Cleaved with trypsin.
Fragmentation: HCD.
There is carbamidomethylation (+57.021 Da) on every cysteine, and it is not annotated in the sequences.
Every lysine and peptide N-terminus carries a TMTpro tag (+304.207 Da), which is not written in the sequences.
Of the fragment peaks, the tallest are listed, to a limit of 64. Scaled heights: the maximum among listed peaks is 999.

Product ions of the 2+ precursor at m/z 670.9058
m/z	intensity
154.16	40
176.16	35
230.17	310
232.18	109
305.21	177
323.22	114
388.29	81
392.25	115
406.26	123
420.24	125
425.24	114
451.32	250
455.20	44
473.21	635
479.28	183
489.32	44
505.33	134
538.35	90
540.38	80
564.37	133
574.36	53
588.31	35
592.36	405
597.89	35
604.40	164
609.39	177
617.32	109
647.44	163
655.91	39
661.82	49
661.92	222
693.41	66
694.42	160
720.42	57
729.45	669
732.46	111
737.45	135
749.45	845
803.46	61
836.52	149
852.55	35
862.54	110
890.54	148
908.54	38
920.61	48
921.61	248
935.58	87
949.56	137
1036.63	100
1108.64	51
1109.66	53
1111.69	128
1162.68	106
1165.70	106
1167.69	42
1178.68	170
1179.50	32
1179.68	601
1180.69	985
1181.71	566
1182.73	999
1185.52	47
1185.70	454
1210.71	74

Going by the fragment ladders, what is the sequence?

The uncharged mass of the precursor at m/z 670.9058 (2+) is 1339.797 Da.

The y ladder begins at 19.018 (water plus a proton) and is read from the C-terminus:
y1 451.32: +432.30 = K(+304.21)
y2 538.35: +87.03 = S
y4 749.45: +211.10 = a gap, perhaps N + P
y5 862.54: +113.09 = L/I
y6 949.56: +87.02 = S
Difference between MH+ and the last y ion: 391.24 = S with the terminal +304.21

b fragments, read from the N-terminus, starting with one proton (1.007):
b1 392.25: +391.24 = S with the terminal +304.21
b2 479.28: +87.03 = S
b3 592.36: +113.08 = L/I
b5 803.46: +211.10 = a gap, perhaps N + P
Last b -> MH+ - H2O (whole peptide): 519.33 = a gap, perhaps K(+304.21) + S

Sequence with mass gaps: SSL<211.10>SK. Mass does not tell L from I, so L stands for either.

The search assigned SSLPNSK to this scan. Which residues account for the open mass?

211.10: PN, 211.096 by calculation
Its calculated mass is 1339.796 Da, and the precursor gives 1339.797.

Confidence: high, 95%
Fragment ions:
  749.45 y4
  592.36 b3
  451.32 y1
  479.28 b2
  305.21 cleaved tag
  949.56 y6
  564.37 a3
  392.25 b1
  862.54 y5
  538.35 y2
  803.46 b5